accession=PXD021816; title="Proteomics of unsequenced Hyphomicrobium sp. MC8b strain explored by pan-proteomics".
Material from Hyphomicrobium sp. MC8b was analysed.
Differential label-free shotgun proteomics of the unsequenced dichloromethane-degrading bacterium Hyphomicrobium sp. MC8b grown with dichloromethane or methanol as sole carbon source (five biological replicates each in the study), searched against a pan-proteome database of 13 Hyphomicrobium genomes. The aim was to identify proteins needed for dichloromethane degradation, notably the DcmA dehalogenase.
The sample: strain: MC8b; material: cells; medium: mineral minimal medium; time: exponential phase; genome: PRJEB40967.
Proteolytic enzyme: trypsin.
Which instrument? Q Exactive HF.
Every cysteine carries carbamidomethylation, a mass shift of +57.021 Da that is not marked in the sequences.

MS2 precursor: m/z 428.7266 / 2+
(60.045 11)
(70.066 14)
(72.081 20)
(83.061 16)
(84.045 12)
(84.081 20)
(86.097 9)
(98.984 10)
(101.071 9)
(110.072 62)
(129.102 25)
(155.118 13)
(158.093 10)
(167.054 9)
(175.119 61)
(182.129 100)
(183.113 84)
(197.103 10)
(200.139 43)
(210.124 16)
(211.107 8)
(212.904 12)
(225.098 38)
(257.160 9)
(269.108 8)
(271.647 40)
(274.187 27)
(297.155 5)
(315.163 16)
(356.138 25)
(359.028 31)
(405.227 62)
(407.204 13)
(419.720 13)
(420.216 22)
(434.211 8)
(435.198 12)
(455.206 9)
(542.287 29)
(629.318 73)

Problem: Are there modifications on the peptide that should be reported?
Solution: No, there is none to report.

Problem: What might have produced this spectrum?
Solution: {"QVSHMVR": 0.99}

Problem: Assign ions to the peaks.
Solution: y1 175.119; y2 274.187; y3 405.227; y4 542.287; y4^2+ 271.647; y5 629.318; b3 315.163; y1-17 158.093; y2-17 257.160; b2-18 210.124; b2-17 211.107; b3-18 297.155; b4-18 434.211; b4-17 435.198; a1 101.071; a2 200.139; p-18^2+ 419.720; p-17^2+ 420.216; int. SH-28 197.103; int. SH 225.098; int. HM 269.108; int. SHM 356.138; int. VSHM 455.206; immonium S 60.045; immonium V 72.081; immonium Q-17 84.045; immonium H 110.072